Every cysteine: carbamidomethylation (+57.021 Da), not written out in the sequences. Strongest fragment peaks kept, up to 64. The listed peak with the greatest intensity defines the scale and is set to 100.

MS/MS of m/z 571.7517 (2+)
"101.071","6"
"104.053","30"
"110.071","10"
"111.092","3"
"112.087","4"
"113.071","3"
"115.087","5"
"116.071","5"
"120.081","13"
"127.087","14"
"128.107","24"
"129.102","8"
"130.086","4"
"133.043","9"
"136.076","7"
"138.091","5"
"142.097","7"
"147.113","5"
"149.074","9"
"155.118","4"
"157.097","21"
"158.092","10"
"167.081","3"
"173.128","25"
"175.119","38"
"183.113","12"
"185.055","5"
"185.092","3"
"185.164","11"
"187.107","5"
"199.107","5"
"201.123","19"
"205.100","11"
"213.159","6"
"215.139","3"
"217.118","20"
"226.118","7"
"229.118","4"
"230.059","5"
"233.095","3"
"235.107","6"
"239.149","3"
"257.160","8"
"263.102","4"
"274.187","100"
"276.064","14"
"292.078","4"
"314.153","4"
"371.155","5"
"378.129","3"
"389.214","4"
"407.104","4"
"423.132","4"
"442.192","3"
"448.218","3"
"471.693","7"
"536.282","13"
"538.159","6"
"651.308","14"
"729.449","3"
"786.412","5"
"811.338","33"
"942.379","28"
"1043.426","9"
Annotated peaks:
ion	m/z
y1	175.119
y2	274.187
y3	389.214
y4	536.282
y5	651.308
y6	811.338
y7	942.379
y7^2	471.693
y8	1043.426
b2	201.123
y1-NH3	158.092
y2-NH3	257.160
b2-H2O	183.113
b3-H2O	314.153
a2	173.128
internal TM-CO	205.100
internal TM	233.095
internal DF-CO	235.107
internal DF	263.102
internal CD	276.064
internal MC	292.078
internal DFD	378.129
internal MCD	407.104
internal CDF	423.132
internal CDFD	538.159
imm. M	104.053
imm. R-NH3	112.087
imm. F	120.081
imm. C(cam)	133.043
Top hit: VTMCDFDVR (99%)
Mods: only the fixed ones
Error: -0.7 ppm
Intensity explained: 65%
Cleavages seen: 8 of 8
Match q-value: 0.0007

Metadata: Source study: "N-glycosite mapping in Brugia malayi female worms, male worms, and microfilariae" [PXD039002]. The biological source of the sample is Brugia malayi. Experimental condition: material: microfilariae; time: microfilariae; treatment: PNGase F deglycosylation in 18O water; extract: total tryptic peptides (no enrichment). The digest was prepared with trypsin. Instrument and fragmentation method: Q Exactive, HCD.